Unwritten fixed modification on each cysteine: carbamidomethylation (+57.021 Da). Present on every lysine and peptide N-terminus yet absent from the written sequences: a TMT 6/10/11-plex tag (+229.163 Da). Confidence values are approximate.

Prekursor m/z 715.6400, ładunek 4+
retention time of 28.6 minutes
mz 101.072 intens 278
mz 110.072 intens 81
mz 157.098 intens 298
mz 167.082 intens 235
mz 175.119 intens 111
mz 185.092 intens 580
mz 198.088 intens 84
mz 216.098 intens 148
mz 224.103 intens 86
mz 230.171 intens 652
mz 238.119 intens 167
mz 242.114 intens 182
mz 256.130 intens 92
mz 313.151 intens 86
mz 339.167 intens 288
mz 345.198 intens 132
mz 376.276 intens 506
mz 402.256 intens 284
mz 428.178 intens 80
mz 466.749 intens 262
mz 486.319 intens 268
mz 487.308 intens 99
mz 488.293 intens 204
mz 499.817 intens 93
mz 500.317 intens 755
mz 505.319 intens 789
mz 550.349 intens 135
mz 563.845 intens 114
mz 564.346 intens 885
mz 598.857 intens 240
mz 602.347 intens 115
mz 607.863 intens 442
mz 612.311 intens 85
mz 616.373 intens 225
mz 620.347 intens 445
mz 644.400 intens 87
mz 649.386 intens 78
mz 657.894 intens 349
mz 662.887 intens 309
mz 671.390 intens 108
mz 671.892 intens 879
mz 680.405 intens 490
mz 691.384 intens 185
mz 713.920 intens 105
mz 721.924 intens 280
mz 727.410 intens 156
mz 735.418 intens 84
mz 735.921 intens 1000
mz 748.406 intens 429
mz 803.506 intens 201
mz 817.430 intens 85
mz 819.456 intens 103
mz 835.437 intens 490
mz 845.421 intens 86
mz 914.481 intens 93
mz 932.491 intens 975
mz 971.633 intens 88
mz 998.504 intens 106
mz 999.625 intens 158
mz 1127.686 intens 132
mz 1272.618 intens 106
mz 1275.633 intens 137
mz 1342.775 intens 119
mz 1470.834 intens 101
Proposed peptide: DKTPVQSQQPSATTPSGADEK
Confidence: confident
Chemical formula: C113[13C]12H206N29[15N]3O43
Theoretical neutral mass: 2858.5230 Da
Precursor error: +2.8 ppm
Cleavages seen: 14 of 20
From protein: 26S proteasome non-ATPase regulatory subunit 2 (Psmd2, Q8VDM4)
Organism: Mus musculus
Precursor neutral mass: 2858.531 Da
Residues the ladder does not order: K2-T3, P4-V5, P10-T14
Fragment matches:
b9²⁺	735.921
y7	932.491
b6²⁺	564.346
b8²⁺	671.892
y2	505.319
b5²⁺	500.317
tag ion	230.171
internal-PS	185.092
y1	376.276
y6	835.437
y3	620.347
b7²⁺	607.863
y5	748.406
b8-H2O²⁺	662.887
internal-PS-CO	157.098
b3²⁺	402.256
immonium Q	101.072
y7²⁺	466.749
b7-H2O²⁺	598.857
internal-PS-H2O	167.082
y2-NH3	488.293
b3	803.506
y4	691.384
internal-PSG	242.114
internal-PSA-H2O	238.119
b5	999.625
b9-NH3²⁺	727.410
internal-QS	216.098
y11-NH3	1275.633
b6	1127.686
b1	345.198
b8	1342.775
b11-NH3²⁺	819.456
b9	1470.834
y2-H2O	487.308
y7-H2O	914.481
internal-PSA	256.130
a5	971.633
internal-PSG-H2O	224.103
internal-QPS	313.151
y6-H2O	817.430
internal-QS-H2O	198.088
internal-PSGAD	428.178

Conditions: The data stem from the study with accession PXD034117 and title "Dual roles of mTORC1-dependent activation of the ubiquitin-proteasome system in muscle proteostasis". The biological source of the sample is Mus musculus. The sample: material: skeletal muscle. The proteins had been digested by trypsin. Source instrument: Q Exactive HF.